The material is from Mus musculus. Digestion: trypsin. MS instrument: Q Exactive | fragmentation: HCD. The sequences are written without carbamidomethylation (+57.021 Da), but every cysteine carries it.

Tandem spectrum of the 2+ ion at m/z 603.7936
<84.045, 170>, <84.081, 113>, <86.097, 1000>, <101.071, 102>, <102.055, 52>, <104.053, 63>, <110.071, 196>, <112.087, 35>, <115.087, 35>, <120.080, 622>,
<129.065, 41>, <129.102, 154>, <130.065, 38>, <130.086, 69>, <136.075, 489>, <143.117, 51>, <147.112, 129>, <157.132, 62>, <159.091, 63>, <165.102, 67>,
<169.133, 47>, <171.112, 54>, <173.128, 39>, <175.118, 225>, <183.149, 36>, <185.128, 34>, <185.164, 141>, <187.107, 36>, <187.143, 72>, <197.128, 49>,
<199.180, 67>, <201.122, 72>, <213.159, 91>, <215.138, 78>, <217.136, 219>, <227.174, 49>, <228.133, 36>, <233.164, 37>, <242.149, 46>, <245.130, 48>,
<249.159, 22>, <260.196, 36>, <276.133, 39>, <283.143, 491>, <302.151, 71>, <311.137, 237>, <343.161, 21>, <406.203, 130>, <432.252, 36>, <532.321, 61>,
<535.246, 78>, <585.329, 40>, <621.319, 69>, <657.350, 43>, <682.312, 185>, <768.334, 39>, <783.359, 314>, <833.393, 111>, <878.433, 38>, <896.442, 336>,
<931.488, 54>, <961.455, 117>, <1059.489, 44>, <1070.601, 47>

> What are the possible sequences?
FYLTFEGSSR
Estimated confidence: secure

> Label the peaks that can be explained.
imm. E-H2O 84.045
imm. L/I 86.097
imm. E 102.055
imm. R-NH3 112.087
imm. F 120.080
imm. Y 136.075
y1 175.118
int LT-CO 187.143
int LT-H2O 197.128
int LT 215.138
a2 283.143
b2 311.137
y4 406.203
y5 535.246
y6 682.312
y7 783.359
y8-H2O 878.433
y8 896.442

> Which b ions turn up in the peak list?
b2.